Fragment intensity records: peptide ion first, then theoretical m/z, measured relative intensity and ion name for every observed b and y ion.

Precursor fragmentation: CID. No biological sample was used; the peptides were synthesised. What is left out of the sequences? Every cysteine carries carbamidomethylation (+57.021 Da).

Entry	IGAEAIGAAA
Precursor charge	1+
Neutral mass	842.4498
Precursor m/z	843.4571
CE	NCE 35
754.409=999 <b9>
683.372=539 <b8>
555.314=240 <b6>
442.230=120 <b5>
612.335=80 <b7>
402.235=40 <y5>
473.272=20 <y6>
673.352=20 <y8>
371.193=10 <b4>

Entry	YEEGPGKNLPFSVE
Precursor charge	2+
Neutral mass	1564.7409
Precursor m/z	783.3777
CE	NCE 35
1087.578=999 <y10>
1144.600=999 <y11>
637.325=922 <y12++>
988.473=884 <b9>
578.282=845 <y5>
761.346=807 <b7>
701.846=461 <y13++>
709.851=461 <b13++>
576.230=423 <b5>
933.504=384 <y8>
990.525=346 <y9>
1273.642=346 <y12>
293.113=307 <b2>
422.156=192 <b3>
479.177=192 <b4>
544.293=192 <y10++>
572.803=192 <y11++>
633.251=192 <b6>
660.317=192 <b12++>
691.366=192 <y6>
805.409=154 <y7>
875.389=154 <b8>
1232.595=154 <b11>
1418.695=154 <b13>
616.801=77 <b11++>
1085.526=77 <b10>
1319.627=77 <b12>
334.161=38 <y3>

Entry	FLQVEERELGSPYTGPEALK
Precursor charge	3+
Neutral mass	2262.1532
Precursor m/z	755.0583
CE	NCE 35
488.287=999 <b4>
975.515=749 <y9>
644.830=679 <b11++>
1288.653=350 <b11>
1119.568=300 <y11>
1002.008=280 <y18++>
572.803=250 <b9++>
715.398=250 <y7>
614.351=240 <y6>
937.978=230 <y17++>
531.777=210 <y10++>
601.314=160 <b10++>
888.444=160 <y16++>
1144.600=150 <b9>
516.261=140 <b8++>
1059.031=130 <b19++>
878.462=120 <y8>
825.412=110 <b14++>
389.218=100 <b3>
823.923=100 <y15++>
1031.516=100 <b8>
1062.547=90 <y10>
1201.621=90 <b10>
261.160=70 <b2>
560.288=60 <y11++>
617.329=60 <b5>
557.329=50 <y5>
693.357=50 <b12++>
774.888=50 <b13++>
616.830=40 <y12++>
853.923=40 <b15++>
331.234=30 <y3>
439.735=20 <y8++>
746.372=20 <b6>
902.473=20 <b7>
260.197=10 <y2>
358.203=10 <y7++>
1232.652=10 <y12>

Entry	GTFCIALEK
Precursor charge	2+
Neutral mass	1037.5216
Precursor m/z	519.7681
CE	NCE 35
440.733=999 <y7++>
733.391=290 <y6>
880.460=240 <y7>
460.277=200 <y4>
389.239=190 <y3>
573.361=160 <y5>
892.423=130 <b8>
650.297=110 <b6>
763.381=100 <b7>
276.155=90 <y2>
579.260=90 <b5>
466.175=50 <b4>
491.257=30 <y8++>
159.076=20 <b2>

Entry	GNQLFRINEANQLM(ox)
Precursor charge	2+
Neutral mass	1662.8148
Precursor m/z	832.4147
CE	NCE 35
749.892=999 <b13++>
1143.591=689 <b10>
1072.553=639 <b9>
943.511=519 <b8>
716.384=500 <b6>
1257.633=430 <b11>
1385.692=430 <b12>
693.350=410 <b12++>
521.239=310 <y4>
592.276=290 <y5>
746.882=290 <y12++>
721.319=260 <y6>
948.445=230 <y8>
1104.547=210 <y9>
279.137=160 <y2>
1251.615=120 <y10>
1498.776=120 <b13>
407.196=100 <y3>
803.904=80 <y13++>
560.283=70 <b5>
629.320=70 <b11++>
1364.699=60 <y11>
413.214=50 <b4>
300.130=30 <b3>
552.777=20 <y9++>
572.299=20 <b10++>
682.853=20 <y11++>
415.238=10 <b7++>
536.780=10 <b9++>
626.311=10 <y10++>

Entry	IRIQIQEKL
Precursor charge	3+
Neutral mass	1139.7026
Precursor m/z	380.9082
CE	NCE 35
517.298=999 <y4>
511.335=919 <b4>
312.713=629 <b5++>
505.311=589 <b8++>
436.266=450 <y7++>
256.171=380 <b4++>
389.239=350 <y3>
315.695=280 <y5++>
514.317=230 <y8++>
270.192=220 <b2>
630.382=220 <y5>
259.153=200 <y4++>
624.419=180 <b5>
441.264=70 <b7++>
132.102=50 <y1>
260.197=50 <y2>
881.520=30 <b7>
752.478=20 <b6>
130.602=10 <y2++>
383.277=10 <b3>